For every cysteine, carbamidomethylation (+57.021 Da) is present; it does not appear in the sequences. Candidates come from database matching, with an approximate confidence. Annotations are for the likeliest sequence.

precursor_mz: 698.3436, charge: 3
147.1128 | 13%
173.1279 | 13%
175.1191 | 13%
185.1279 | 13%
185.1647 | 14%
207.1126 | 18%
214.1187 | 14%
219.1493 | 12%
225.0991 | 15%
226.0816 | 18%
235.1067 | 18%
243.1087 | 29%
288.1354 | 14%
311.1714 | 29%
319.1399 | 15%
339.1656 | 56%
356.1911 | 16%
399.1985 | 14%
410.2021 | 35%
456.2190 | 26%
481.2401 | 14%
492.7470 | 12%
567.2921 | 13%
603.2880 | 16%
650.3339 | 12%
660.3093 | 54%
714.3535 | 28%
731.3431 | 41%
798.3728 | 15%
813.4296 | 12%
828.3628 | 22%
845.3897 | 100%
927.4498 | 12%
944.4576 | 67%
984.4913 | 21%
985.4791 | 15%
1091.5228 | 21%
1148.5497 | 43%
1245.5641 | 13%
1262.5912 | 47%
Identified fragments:
ion	m/z
y1	147.1128
y3	399.1985
y4	456.2190
y5	603.2880
y6	660.3093
y7	731.3431
y8	845.3897
y9	944.4576
y10	1091.5228
y11	1148.5497
y12	1262.5912
b2	243.1087
b3	356.1911
y8-NH3	828.3628
y12-NH3	1245.5641
b2-H2O	225.0991
b2-NH3	226.0816
b3-NH3	339.1656
b4-NH3	410.2021
b5-NH3	481.2401
b6-H2O	567.2921
b7-H2O	714.3535
b8-H2O	813.4296
b10-H2O	984.4913
b10-NH3	985.4791
int LA	185.1279
int SF-CO	207.1126
int VN	214.1187
int SF	235.1067
int NGF	319.1399
First choice: QNLAASFVNGFVNAGFGHDK [0.99]
Modifications: none; Chemical formula: C94H137N27O28; Precursor mass error: -1.7 ppm; Explained intensity: 85%; Bond coverage: 13 of 19; Order not shown by the fragments: Q1-N2, A4-V8, H18-D19

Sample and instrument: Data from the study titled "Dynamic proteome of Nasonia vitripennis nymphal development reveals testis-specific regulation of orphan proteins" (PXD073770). This sample is of Nasonia vitripennis origin. For digestion, trypsin was used. Mass spectrometer: Q Exactive HF.